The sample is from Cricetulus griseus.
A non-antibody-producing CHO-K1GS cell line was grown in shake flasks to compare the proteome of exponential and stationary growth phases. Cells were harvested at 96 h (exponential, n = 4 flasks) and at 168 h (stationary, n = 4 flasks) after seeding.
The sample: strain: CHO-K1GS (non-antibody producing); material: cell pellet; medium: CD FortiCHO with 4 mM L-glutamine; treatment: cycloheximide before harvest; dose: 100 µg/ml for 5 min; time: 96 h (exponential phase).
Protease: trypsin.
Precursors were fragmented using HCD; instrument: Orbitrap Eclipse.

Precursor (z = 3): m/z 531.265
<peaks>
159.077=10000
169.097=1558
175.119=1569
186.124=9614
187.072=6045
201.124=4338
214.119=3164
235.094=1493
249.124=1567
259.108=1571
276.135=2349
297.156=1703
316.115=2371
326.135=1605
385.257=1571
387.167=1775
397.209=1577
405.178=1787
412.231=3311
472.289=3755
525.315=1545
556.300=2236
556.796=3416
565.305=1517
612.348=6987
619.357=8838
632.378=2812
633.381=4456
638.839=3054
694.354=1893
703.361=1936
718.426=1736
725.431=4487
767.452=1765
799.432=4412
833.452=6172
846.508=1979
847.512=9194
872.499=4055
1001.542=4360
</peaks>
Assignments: 159.077 (a2); 187.072 (b2); 201.124 (int(LS)); 276.135 (int(FQ)); 316.115 (b3); 387.167 (int(EFQ-18)); 405.178 (int(EFQ)); 412.231 (y3); 525.315 (y4); 556.300 (y9-18^2+); 556.796 (y9-17^2+); 565.305 (y9^2+); 612.348 (y5); 638.839 (y10^2+); 694.354 (y11-18^2+); 703.361 (y11^2+); 725.431 (y6); 872.499 (y7); 1001.542 (y8)
Rank 1: DAEFQEFLSIHQK (confident, 99%)
Modified residues: none
Chemical formula: C72H106N18O23
Calculated mass: 1590.7678 Da
Bonds covered: 9 of 12
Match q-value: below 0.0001
Order not shown by the fragments: D1-A2, H11-K13